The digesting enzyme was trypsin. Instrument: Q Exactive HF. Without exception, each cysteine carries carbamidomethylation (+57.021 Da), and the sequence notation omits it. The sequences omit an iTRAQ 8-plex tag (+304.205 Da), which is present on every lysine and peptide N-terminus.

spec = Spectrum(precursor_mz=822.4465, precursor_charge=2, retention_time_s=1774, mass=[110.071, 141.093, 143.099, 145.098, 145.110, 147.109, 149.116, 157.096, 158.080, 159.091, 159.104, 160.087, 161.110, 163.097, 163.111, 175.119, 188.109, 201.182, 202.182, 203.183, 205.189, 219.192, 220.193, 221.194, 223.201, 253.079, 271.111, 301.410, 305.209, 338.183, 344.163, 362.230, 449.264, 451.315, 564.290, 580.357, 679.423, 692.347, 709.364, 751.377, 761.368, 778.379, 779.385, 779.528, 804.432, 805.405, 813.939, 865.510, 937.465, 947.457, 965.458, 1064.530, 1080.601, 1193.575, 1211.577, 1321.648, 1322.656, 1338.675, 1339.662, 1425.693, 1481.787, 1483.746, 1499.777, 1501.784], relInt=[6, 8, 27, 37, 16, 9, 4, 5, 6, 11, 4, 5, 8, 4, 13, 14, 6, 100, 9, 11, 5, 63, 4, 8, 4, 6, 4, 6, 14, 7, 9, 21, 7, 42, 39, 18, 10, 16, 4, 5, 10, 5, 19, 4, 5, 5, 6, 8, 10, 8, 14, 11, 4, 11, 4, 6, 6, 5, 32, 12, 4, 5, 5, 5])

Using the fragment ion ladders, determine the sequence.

Precursor: m/z 822.4465; charge: 2+; neutral mass: 1642.878 Da.

For the y series, read from the C-terminus and start from water plus a proton (19.018):
y1 451.315: +432.297 = K(+304.21)
y2 580.357: +129.042 = E
y3 679.423: +99.066 = V
y4 865.510: +186.087 = W
y6 1080.601: +215.091 = a gap consistent with N + T, or Q + S
MH+ exceeds the last y ion by 563.28, corresponding to a gap consistent with C(+57.02) + V, or M + Q, after taking off the terminal +304.21

The b-ion series, read from the N-terminus, with a start of 1.007 (one proton):
b1 362.230: +361.223 = G with the terminal +304.21
b2 449.264: +87.034 = S
b3 564.290: +115.026 = D
b4 692.347: +128.057 = Q
b5 779.385: +87.038 = S
b6 965.458: +186.073 = W
b7 1064.530: +99.072 = V
b8 1193.575: +129.045 = E
Going from the last b ion to the whole peptide (MH+ minus water): 432.30 = K(+304.21)

With a calculated mass of 1642.878 Da, GSDQSWVEK is the matched peptide.

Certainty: very high, 99%
Peak identities:
451.315 → y1
580.357 → y2
679.423 → y3
865.510 → y4
1080.601 → y6
362.230 → b1
449.264 → b2
564.290 → b3
692.347 → b4
779.385 → b5
965.458 → b6
1064.530 → b7
1193.575 → b8
761.368 → b5-H2O
947.457 → b6-H2O
937.465 → a6
813.939 → parent-NH3++
159.091 → imm(W)
305.209 → intact tag